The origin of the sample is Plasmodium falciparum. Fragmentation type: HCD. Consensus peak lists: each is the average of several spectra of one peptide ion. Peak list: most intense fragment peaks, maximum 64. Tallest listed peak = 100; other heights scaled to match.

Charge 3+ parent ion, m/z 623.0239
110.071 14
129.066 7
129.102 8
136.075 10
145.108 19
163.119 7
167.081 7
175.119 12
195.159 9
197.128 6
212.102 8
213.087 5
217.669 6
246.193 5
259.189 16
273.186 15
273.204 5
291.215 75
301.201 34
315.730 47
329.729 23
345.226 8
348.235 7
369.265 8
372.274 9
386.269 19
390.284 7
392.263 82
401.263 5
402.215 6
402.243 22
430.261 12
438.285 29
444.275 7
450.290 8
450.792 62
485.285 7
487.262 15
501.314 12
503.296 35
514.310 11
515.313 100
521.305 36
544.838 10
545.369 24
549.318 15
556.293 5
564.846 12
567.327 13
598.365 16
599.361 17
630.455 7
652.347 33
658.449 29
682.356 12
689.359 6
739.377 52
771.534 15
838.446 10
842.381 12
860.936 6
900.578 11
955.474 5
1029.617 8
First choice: [+144.1021]-K[+144.1021]QIIEEVSMETK[+144.1021] 0.99
PTMs: an iTRAQ 4-plex tag on the N-terminus, an iTRAQ 4-plex tag on K1 and an iTRAQ 4-plex tag on K12; Molecular formula: C73[13C]9H143N18[15N]3O25S; Cleavages seen: 10 of 11
Marked peaks:
110.071 14 none
129.066 7 none
129.102 8 none
136.075 10 none
145.108 19 cleaved tag
163.119 7 none
167.081 7 none
175.119 12 none
195.159 9 none
197.128 6 none
212.102 8 none
213.087 5 none
217.669 6 none
246.193 5 none
259.189 16 none
273.186 15 b2 2+
273.204 5 y1-H2O
291.215 75 y1
301.201 34 none
315.730 47 none
329.729 23 b3 2+
345.226 8 none
348.235 7 none
369.265 8 none
372.274 9 none
386.269 19 b4 2+
390.284 7 none
392.263 82 y2
401.263 5 none
402.215 6 none
402.243 22 none
430.261 12 none
438.285 29 none
444.275 7 none
450.290 8 none
450.792 62 b5 2+
485.285 7 none
487.262 15 none
501.314 12 none
503.296 35 y3-H2O
514.310 11 none
515.313 100 b6 2+
521.305 36 y3
544.838 10 none
545.369 24 b2
549.318 15 none
556.293 5 none
564.846 12 b7 2+
567.327 13 none
598.365 16 none
599.361 17 b8-H2O 2+
630.455 7 a3
652.347 33 y4
658.449 29 b3
682.356 12 none
689.359 6 none
739.377 52 y5
771.534 15 b4
838.446 10 y6
842.381 12 none
860.936 6 none
900.578 11 b5
955.474 5 none
1029.617 8 b6